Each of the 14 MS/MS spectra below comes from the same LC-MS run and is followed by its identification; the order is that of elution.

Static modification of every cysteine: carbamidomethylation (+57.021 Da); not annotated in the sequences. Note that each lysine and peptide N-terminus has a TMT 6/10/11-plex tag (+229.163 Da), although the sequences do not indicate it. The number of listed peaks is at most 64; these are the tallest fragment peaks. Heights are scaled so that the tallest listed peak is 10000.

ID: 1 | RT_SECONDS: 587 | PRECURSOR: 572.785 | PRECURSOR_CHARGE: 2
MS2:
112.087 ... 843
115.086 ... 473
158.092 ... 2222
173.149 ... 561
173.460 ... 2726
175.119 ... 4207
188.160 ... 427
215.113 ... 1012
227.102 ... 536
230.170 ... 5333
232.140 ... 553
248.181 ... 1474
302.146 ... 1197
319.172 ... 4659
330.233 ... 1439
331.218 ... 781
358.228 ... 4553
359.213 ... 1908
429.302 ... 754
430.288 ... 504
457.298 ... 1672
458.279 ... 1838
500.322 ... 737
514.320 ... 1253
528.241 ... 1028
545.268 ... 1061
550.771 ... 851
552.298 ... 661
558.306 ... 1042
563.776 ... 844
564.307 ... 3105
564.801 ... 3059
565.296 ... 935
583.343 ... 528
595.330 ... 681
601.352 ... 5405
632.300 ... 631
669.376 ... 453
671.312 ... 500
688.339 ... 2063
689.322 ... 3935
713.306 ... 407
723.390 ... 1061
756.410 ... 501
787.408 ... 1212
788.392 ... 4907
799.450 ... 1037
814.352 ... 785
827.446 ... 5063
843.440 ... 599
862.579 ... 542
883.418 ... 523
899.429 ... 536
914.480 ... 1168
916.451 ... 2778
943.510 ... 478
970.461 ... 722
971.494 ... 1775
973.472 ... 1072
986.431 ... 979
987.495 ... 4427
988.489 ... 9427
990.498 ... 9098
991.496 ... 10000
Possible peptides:
* TTYQCSR (very likely, 90%)
Modifications: only the fixed ones
Intensity explained: 14%
Identified fragments: imm(R-NH3) (112.087) | y1-NH3 (158.092) | y1 (175.119) | cleaved tag (230.170) | b1 (331.218) | precursor-H2O(2+) (563.776) | b3 (595.330) | y5 (713.306) | b4 (723.390) | y6 (814.352) | b5 (883.418) | b6 (970.461)

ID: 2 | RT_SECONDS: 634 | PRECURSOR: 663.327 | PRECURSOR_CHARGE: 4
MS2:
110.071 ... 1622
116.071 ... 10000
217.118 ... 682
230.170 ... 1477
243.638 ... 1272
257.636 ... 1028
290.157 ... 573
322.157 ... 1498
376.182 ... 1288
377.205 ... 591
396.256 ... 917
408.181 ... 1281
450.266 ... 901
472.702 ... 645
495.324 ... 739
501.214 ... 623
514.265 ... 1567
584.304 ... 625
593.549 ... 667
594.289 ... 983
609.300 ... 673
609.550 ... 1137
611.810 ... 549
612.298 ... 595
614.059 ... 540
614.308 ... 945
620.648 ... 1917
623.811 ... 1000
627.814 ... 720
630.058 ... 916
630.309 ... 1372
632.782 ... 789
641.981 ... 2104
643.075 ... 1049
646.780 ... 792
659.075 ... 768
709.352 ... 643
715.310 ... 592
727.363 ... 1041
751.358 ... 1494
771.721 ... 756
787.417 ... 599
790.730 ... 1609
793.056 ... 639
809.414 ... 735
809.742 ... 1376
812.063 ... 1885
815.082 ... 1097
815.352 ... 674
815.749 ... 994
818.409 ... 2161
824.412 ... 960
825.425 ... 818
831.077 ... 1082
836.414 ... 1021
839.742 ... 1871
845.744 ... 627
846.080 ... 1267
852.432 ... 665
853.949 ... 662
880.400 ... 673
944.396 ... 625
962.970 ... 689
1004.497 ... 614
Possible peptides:
* M[Oxidation]HEGDEGPGHHHKPGLGEGTP (near certain, 99%)
Modifications: oxidation on M1
Intensity explained: 55%
Identified fragments: imm(H) (110.071) | y1 (116.071) | y2 (217.118) | cleaved tag (230.170) | b2(2+) (257.636) | b3(2+) (322.157) | b1 (377.205) | b5(2+) (408.181) | b2-CH4SO (450.266) | b6(2+) (472.702) | internal-HK (495.324) | b7(2+) (501.214) | b2 (514.265) | y7-H2O (612.298) | y7 (630.309) | b13(3+) (641.981) | b10(2+) (646.780) | precursor-NH3(4+) (659.075) | y8-H2O (709.352) | b11(2+) (715.310) | y8 (727.363) | b5-CH4SO (751.358) | b18(3+) (793.056) | b19(3+) (812.063) | b5 (815.352) | b20(3+) (845.744) | b20(3+) 13C (846.080) | y15(2+) (853.949) | b6-CH4SO (880.400) | b6 (944.396) | y18(2+) (1004.497)

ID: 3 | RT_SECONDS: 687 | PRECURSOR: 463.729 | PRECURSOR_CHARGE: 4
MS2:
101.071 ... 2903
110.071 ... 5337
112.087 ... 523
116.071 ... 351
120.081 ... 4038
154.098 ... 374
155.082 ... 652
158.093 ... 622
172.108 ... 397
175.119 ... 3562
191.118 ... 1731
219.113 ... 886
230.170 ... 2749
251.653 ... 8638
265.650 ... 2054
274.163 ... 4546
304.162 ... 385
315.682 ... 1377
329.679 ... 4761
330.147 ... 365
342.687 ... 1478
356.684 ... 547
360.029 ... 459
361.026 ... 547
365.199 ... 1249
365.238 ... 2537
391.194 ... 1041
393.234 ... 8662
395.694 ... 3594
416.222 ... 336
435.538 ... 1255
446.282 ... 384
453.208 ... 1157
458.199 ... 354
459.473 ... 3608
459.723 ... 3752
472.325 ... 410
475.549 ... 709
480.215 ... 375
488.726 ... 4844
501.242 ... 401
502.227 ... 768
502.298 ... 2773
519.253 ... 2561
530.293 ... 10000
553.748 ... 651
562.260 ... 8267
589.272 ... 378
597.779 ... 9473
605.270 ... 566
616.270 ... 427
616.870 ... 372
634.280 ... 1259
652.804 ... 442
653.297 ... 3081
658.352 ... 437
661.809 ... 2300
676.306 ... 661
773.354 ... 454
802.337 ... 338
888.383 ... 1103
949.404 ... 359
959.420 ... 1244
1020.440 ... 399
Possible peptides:
* YHQAFADRDQSER (near certain, 99%)
Modifications: only the fixed ones
Intensity explained: 81%
Identified fragments: imm(Q) (101.071) | imm(H) (110.071) | imm(R-NH3) (112.087) | imm(F) (120.081) | y1-NH3 (158.093) | y1 (175.119) | internal-AF-CO (191.118) | internal-AF (219.113) | cleaved tag (230.170) | b2(2+) (265.650) | y2 (304.162) | b3(2+) (329.679) | b4-NH3(2+) (356.684) | b4(2+) (365.199) | a1 (365.238) | y3 (391.194) | b1 (393.234) | y6(2+) (395.694) | y7(2+) (453.208) | internal-ADRD (458.199) | precursor-NH3(4+) (459.473) | precursor-NH3(4+) 13C (459.723) | y8-NH3(2+) (480.215) | y8(2+) (488.726) | y4-H2O (501.242) | y4-NH3 (502.227) | a2 (502.298) | y4 (519.253) | b2 (530.293) | y9-NH3(2+) (553.748) | y9(2+) (562.260) | y10-NH3(2+) (589.272) | y10(2+) (597.779) | y5-H2O (616.270) | y5 (634.280) | y11-H2O(2+) (652.804) | y11-NH3(2+) (653.297) | b3 (658.352) | y11(2+) (661.809) | y6-NH3 (773.354) | y7-NH3 (888.383) | y8-NH3 (959.420)

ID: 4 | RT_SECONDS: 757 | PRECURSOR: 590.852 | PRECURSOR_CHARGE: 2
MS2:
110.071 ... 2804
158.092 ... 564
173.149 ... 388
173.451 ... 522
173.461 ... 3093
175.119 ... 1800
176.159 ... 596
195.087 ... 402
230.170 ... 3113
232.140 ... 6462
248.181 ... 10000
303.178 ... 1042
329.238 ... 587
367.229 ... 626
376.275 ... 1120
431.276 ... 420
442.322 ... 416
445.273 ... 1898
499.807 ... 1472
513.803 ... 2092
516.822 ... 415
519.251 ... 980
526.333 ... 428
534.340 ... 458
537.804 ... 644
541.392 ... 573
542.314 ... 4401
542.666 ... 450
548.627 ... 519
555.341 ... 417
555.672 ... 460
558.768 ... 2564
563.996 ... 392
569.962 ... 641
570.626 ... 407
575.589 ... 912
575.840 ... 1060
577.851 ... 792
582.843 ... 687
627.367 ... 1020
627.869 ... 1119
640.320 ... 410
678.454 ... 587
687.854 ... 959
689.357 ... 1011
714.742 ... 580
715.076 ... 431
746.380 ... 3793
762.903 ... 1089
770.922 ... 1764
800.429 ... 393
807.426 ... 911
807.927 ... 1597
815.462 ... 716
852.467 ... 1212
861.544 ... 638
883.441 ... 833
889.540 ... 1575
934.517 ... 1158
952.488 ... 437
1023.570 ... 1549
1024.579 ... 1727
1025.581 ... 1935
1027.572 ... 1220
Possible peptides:
* VLVHAQER (very likely, 90%)
Modifications: only the fixed ones
Intensity explained: 14%
Identified fragments: imm(H) (110.071) | y1-NH3 (158.092) | y1 (175.119) | cleaved tag (230.170) | b1 (329.238) | b2 (442.322) | b3 (541.392) | y5 (640.320) | b4 (678.454) | y7 (852.467)

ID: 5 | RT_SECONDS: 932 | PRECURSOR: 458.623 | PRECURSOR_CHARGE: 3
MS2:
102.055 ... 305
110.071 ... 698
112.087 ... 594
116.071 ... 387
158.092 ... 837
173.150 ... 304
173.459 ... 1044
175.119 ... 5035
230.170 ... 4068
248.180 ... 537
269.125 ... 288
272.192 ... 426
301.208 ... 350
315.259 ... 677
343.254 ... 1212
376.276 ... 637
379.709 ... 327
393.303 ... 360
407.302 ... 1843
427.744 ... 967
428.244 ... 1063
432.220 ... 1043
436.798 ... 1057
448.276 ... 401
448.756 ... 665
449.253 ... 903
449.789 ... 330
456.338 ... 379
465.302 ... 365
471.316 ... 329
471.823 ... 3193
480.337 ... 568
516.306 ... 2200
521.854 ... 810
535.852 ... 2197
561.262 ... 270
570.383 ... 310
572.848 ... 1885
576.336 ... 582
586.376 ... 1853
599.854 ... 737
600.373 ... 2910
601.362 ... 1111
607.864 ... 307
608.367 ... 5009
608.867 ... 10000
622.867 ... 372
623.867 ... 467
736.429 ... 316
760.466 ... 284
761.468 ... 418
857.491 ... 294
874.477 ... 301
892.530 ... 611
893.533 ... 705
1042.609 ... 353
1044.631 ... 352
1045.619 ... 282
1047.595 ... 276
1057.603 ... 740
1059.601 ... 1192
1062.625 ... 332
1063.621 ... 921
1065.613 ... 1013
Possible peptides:
* ILKEQER (near certain, 98%)
Modifications: only the fixed ones
Intensity explained: 38%
Identified fragments: imm(E) (102.055) | imm(R-NH3) (112.087) | y1-NH3 (158.092) | y1 (175.119) | cleaved tag (230.170) | a1 (315.259) | b1 (343.254) | b3(2+) (407.302) | y3 (432.220) | b2 (456.338) | b4(2+) (471.823) | y6(2+) (516.306) | b5(2+) (535.852) | y4 (561.262) | b6(2+) (600.373)

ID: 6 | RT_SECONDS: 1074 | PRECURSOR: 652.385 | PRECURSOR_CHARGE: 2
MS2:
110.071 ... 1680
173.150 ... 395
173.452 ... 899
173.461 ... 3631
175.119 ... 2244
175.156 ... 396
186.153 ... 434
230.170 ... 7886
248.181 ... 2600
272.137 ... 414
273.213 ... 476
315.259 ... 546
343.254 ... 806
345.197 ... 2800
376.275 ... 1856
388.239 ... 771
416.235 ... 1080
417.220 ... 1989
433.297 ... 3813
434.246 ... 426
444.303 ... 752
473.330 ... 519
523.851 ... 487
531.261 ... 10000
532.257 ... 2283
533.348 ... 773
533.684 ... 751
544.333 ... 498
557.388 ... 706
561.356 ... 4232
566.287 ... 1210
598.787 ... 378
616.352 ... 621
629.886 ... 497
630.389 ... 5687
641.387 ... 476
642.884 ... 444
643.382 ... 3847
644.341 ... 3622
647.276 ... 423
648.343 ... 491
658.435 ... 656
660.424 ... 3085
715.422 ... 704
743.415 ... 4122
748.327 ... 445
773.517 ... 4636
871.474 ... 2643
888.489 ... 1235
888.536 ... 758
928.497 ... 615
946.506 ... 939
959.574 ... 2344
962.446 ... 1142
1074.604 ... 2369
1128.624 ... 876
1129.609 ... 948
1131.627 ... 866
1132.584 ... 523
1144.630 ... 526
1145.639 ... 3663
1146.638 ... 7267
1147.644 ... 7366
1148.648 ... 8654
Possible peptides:
* DADIVQGK (near certain, 99%)
Modifications: only the fixed ones
Intensity explained: 42%
Identified fragments: cleaved tag (230.170) | b1 (345.197) | y1 (376.275) | a2 (388.239) | b2 (416.235) | y2 (433.297) | b3 (531.261) | y3-NH3 (544.333) | y3 (561.356) | a4 (616.352) | precursor-H2O(2+) (643.382) | b4 (644.341) | y4 (660.424) | a5 (715.422) | b5 (743.415) | b6 (871.474) | y6 (888.536) | b7 (928.497) | y7 (959.574)

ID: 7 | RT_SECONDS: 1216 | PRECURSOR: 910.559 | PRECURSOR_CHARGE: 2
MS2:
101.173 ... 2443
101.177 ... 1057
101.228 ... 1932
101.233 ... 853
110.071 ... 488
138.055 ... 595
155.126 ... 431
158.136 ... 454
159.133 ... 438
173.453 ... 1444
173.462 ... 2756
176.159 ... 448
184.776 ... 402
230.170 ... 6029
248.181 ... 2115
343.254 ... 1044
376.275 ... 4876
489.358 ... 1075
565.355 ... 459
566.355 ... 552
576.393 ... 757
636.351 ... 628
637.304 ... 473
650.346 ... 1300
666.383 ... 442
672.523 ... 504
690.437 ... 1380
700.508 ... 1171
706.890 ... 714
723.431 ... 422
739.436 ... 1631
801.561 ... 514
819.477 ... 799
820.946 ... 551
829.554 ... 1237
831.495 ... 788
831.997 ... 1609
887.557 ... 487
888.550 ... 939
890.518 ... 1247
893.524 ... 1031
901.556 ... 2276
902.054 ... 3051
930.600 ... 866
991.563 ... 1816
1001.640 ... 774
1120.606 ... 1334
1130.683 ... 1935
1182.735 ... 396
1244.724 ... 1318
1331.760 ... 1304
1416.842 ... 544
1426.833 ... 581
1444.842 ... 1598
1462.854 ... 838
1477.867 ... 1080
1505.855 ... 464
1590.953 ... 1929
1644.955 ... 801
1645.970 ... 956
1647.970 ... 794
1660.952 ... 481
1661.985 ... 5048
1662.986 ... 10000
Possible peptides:
* LKETAENSLK (near certain, 99%)
Modifications: only the fixed ones
Intensity explained: 46%
Identified fragments: cleaved tag (230.170) | b1 (343.254) | y1 (376.275) | y2 (489.358) | y3 (576.393) | b8(2+) (666.383) | a2 (672.523) | y4 (690.437) | b2 (700.508) | y9(2+) (739.436) | a3 (801.561) | y5 (819.477) | b3 (829.554) | y6 (890.518) | precursor-H2O(2+) (901.556) | precursor-NH3(2+) (902.054) | b4 (930.600) | y7 (991.563) | b5 (1001.640) | y8 (1120.606) | b6 (1130.683) | b7 (1244.724) | b8 (1331.760) | a9 (1416.842) | b9-H2O (1426.833) | b9 (1444.842) | y9 (1477.867)

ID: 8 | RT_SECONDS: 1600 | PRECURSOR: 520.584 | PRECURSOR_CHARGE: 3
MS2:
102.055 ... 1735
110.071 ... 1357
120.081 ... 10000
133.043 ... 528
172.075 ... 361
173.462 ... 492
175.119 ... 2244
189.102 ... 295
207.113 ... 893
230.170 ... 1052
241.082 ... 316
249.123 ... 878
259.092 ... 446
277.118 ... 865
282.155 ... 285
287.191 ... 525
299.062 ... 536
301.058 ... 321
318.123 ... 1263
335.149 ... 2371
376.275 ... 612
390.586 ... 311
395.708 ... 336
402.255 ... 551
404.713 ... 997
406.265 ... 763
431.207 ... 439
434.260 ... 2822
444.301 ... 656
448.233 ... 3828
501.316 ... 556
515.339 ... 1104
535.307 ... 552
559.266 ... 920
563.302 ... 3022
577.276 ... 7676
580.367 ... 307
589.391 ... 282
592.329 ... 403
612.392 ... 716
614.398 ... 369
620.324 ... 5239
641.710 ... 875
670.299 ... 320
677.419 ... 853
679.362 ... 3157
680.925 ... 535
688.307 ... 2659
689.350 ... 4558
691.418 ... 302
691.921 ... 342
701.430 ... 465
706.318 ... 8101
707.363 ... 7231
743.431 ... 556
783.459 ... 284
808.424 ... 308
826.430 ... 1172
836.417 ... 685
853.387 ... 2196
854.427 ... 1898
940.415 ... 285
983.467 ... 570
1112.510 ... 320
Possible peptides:
* GFEGSFEELCR (near certain, 99%)
Modifications: only the fixed ones
Intensity explained: 83%
Identified fragments: imm(E) (102.055) | imm(F) (120.081) | imm(C(cam)) (133.043) | y1 (175.119) | cleaved tag (230.170) | internal-EE-H2O (241.082) | internal-FE-CO (249.123) | internal-EE (259.092) | internal-FE (277.118) | b1 (287.191) | y2-NH3 (318.123) | y2 (335.149) | a2 (406.265) | y3-NH3 (431.207) | b2 (434.260) | y3 (448.233) | a3 (535.307) | y4-H2O (559.266) | b3 (563.302) | y4 (577.276) | a4 (592.329) | b4 (620.324) | a5 (679.362) | y5-H2O (688.307) | b5-H2O (689.350) | y5 (706.318) | b5 (707.363) | a6 (826.430) | b6-H2O (836.417) | y6 (853.387) | b6 (854.427) | y7 (940.415) | b7 (983.467) | b8 (1112.510)
Likely interfering peptide: TLPAMHFVDHSLQVVR (4+), giving b2 (444.301) | y4 (501.316) | b4 (612.392) | y5 (614.398) | y6 (701.430) | b5 (743.431)

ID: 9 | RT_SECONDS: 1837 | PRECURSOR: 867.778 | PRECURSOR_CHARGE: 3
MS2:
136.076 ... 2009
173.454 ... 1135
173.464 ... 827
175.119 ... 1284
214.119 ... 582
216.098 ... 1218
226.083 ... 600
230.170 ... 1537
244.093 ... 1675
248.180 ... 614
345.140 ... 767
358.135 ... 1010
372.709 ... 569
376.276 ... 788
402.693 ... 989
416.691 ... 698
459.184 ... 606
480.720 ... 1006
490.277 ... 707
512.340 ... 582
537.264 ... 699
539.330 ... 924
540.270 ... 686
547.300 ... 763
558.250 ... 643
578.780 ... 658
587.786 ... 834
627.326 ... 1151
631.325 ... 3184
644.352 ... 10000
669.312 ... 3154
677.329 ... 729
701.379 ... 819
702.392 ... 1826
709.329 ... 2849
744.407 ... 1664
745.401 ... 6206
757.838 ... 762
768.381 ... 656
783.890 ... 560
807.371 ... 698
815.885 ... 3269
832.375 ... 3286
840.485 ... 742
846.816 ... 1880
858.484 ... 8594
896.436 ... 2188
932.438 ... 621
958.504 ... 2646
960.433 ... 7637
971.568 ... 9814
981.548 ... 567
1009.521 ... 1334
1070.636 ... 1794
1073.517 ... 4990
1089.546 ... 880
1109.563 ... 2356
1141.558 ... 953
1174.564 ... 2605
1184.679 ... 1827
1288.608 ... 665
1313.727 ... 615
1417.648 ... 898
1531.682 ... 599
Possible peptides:
* YM[Oxidation]EYQLTNENVILTPGPAFR (near certain, 99%)
Modifications: oxidation on M2
Intensity explained: 71%
Identified fragments: imm(Y) (136.076) | y1 (175.119) | internal-NV (214.119) | internal-TN (216.098) | internal-NE-H2O (226.083) | cleaved tag (230.170) | internal-NE (244.093) | internal-TNE (345.140) | internal-NEN (358.135) | internal-TNEN (459.184) | y4 (490.277) | b2 (540.270) | y5 (547.300) | y6-NH3 (627.326) | y6 (644.352) | b3 (669.312) | y7 (745.401) | b4-CH4SO (768.381) | b4 (832.375) | y8 (858.484) | b5-CH4SO (896.436) | a5 (932.438) | y17-NH3(2+) (958.504) | b5 (960.433) | y9 (971.568) | b6-CH4SO (1009.521) | y10 (1070.636) | b6 (1073.517) | b7 (1174.564) | y11 (1184.679) | b8 (1288.608) | y12 (1313.727) | b9 (1417.648) | b10 (1531.682)
Likely interfering peptide: SGDAAIVDMVPGKPM[Oxidation]CVESFSDYPPLGR (4+), giving y5 (539.330) | b5 (631.325) | y6 (702.392) | b6 (744.407) | b9 (1089.546)

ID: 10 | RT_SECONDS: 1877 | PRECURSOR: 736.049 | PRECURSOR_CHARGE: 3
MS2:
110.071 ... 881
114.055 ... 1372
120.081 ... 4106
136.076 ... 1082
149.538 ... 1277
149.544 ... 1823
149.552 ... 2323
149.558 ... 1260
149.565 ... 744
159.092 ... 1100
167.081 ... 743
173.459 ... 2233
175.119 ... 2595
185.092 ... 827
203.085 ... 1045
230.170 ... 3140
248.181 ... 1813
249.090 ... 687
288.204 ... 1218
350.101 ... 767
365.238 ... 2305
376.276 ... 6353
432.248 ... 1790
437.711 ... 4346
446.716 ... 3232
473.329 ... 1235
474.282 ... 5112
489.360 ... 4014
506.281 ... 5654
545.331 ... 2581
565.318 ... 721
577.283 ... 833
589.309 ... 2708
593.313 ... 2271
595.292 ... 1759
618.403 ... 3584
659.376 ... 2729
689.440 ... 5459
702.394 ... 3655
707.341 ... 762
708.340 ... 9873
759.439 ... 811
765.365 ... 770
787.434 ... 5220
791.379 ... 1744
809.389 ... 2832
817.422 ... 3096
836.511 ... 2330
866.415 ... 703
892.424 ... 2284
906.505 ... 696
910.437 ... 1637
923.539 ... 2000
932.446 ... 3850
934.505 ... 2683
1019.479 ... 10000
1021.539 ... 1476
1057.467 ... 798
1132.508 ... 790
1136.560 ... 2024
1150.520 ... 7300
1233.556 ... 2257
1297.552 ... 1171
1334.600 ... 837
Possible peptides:
* MALNQFSDM[Oxidation]SFAEIK (near certain, 99%)
Modifications: oxidation on M9
Intensity explained: 32%
Identified fragments: imm(F) (120.081) | cleaved tag (230.170) | internal-SDM[Oxidation] (350.101) | y1 (376.276) | b2 (432.248) | y2 (489.360) | b3 (545.331) | y3 (618.403) | b4 (659.376) | y4 (689.440) | a5 (759.439) | b5 (787.434) | y5 (836.511) | a6 (906.505) | y6 (923.539) | b6 (934.505) | b7 (1021.539) | b8 (1136.560)

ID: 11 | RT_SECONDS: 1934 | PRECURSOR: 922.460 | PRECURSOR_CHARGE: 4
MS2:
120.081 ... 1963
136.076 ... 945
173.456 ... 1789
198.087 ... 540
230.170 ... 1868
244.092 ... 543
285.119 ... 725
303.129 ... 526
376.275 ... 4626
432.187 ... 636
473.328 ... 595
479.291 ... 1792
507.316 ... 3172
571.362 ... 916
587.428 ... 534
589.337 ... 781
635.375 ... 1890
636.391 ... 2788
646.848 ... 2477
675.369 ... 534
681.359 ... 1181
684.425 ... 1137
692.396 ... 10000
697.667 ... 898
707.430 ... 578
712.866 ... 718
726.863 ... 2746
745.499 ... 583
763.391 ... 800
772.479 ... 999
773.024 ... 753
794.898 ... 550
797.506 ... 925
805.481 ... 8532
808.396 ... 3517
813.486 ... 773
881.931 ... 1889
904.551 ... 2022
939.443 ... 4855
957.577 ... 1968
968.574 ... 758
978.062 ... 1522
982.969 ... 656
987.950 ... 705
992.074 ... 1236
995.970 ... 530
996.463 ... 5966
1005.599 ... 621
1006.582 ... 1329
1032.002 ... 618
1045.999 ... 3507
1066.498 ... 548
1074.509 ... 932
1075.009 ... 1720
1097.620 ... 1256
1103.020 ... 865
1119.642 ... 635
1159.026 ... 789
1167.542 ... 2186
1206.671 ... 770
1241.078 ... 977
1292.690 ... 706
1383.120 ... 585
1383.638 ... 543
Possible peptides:
* KASPDGYDCYFDNVGGEFSNTVIGQMK (near certain, 99%)
Modifications: only the fixed ones
Intensity explained: 75%
Identified fragments: imm(F) (120.081) | imm(Y) (136.076) | cleaved tag (230.170) | internal-GGE (244.092) | internal-SNT-H2O (285.119) | internal-SNT (303.129) | y1 (376.275) | b5(2+) (479.291) | y2 (507.316) | b1 (587.428) | b7(2+) (589.337) | y3 (635.375) | b8(2+) (646.848) | y4-NH3 (675.369) | y4 (692.396) | b9(2+) (726.863) | b3 (745.499) | y5 (805.481) | b10(2+) (808.396) | b11(2+) (881.931) | y6 (904.551) | b12(2+) (939.443) | b5 (957.577) | b13-NH3(2+) (987.950) | b13(2+) (996.463) | y7 (1005.599) | b14(2+) (1045.999) | b15(2+) (1074.509) | b15(2+) 13C (1075.009) | b16(2+) (1103.020) | y8 (1119.642) | b17-NH3(2+) (1159.026) | b17(2+) (1167.542) | y9 (1206.671) | b18(2+) (1241.078) | b8 (1292.690)

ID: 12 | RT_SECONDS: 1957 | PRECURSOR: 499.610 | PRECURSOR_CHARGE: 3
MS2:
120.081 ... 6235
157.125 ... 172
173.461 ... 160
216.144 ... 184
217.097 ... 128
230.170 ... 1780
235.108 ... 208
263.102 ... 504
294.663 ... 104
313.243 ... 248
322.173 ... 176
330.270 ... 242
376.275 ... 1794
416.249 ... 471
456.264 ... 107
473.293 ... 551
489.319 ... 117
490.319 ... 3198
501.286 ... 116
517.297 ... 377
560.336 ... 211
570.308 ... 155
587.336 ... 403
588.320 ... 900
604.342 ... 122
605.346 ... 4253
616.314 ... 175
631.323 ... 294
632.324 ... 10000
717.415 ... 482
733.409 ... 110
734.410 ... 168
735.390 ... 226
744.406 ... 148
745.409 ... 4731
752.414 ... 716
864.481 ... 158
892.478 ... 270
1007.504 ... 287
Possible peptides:
* WTDLFDNK (near certain, 99%)
Modifications: only the fixed ones
Intensity explained: 93%
Identified fragments: imm(F) (120.081) | cleaved tag (230.170) | internal-FD-CO (235.108) | internal-FD (263.102) | y3-NH3(2+) (294.663) | y1 (376.275) | b1 (416.249) | y2-NH3 (473.293) | y2 (490.319) | b2 (517.297) | y3-H2O (587.336) | y3-NH3 (588.320) | y3 (605.346) | b3 (632.324) | a4 (717.415) | y4-H2O (734.410) | y4-NH3 (735.390) | b4 (745.409) | y4 (752.414) | a5 (864.481) | b5 (892.478) | b6 (1007.504)

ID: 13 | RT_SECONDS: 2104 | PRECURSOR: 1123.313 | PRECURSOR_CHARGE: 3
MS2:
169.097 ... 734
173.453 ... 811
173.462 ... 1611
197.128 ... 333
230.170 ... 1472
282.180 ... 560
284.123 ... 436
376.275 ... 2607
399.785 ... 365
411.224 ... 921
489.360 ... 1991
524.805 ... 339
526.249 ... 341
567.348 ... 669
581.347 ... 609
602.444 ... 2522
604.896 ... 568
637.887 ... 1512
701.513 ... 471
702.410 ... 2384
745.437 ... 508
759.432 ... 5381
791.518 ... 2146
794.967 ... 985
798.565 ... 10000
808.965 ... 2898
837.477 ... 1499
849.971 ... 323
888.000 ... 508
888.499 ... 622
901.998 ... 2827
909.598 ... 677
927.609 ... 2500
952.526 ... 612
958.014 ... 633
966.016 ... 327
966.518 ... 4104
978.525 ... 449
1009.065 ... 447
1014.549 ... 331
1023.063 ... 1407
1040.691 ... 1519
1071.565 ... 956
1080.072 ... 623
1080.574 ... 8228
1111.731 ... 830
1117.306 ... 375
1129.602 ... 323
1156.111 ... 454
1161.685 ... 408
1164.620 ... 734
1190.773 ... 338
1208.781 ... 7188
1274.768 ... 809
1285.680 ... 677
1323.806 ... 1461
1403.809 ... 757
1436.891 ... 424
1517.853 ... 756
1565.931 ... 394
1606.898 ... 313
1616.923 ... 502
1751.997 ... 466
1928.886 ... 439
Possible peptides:
* FGKPCLLENVGEELDPALEPVLLK (near certain, 99%)
Modifications: only the fixed ones
Intensity explained: 89%
Identified fragments: internal-PA (169.097) | internal-PV (197.128) | cleaved tag (230.170) | internal-PAL (282.180) | internal-DPA (284.123) | y1 (376.275) | y5(2+) (399.785) | internal-PALE (411.224) | y2 (489.360) | b5(2+) (524.805) | b6(2+) (581.347) | y3 (602.444) | y9(2+) (604.896) | b7(2+) (637.887) | y4 (701.513) | b8(2+) (702.410) | b9(2+) (759.432) | b3 (791.518) | y5 (798.565) | b10(2+) (808.965) | b11(2+) (837.477) | b12(2+) (901.998) | y6-H2O (909.598) | y6 (927.609) | b13-NH3(2+) (958.014) | b13(2+) (966.518) | b14-NH3(2+) (1014.549) | b14(2+) (1023.063) | y7 (1040.691) | b15-H2O(2+) (1071.565) | b15(2+) (1080.574) | y8 (1111.731) | precursor-H2O(3+) (1117.306) | b17-NH3(2+) (1156.111) | b6 (1161.685) | b17(2+) (1164.620) | y9-H2O (1190.773) | y9 (1208.781) | b7 (1274.768) | b19(2+) (1285.680) | y10 (1323.806) | b8 (1403.809) | y11 (1436.891) | b9 (1517.853) | y12 (1565.931) | b10 (1616.923) | y14 (1751.997)

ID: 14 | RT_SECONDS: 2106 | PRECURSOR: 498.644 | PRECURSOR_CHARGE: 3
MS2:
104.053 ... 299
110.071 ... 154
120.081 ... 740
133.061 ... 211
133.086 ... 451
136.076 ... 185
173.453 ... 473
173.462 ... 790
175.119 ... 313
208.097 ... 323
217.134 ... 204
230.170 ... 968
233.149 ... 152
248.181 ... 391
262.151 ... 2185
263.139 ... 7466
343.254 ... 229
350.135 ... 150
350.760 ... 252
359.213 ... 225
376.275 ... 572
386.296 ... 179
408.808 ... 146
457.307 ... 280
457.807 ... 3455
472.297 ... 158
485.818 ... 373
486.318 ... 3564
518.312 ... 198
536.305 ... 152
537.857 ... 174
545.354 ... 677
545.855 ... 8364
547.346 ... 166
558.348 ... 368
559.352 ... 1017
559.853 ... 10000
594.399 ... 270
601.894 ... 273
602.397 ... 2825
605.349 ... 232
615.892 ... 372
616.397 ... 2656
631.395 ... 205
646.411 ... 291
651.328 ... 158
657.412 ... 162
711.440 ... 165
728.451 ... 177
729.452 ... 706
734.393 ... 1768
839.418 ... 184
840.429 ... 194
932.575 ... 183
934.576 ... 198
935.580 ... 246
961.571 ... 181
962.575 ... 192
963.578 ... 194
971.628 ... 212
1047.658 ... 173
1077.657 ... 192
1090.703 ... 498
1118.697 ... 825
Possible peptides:
* LKVDGFLPF (near certain, 99%)
Modifications: only the fixed ones
Intensity explained: 52%
Identified fragments: imm(F) (120.081) | cleaved tag (230.170) | y2 (263.139) | b1 (343.254) | b2(2+) (350.760) | b4(2+) (457.807) | b5(2+) (486.318) | b6(2+) (559.853) | b7(2+) (616.397) | b5 (971.628) | a6 (1090.703) | b6 (1118.697)

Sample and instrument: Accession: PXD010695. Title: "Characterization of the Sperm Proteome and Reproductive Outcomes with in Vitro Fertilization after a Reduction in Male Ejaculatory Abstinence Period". Organism of origin: Homo sapiens. Sample details: material: sperm from semen; clinical group: normal. Enzyme: trypsin. MS2 spectra: HCD, acquired on Orbitrap Fusion.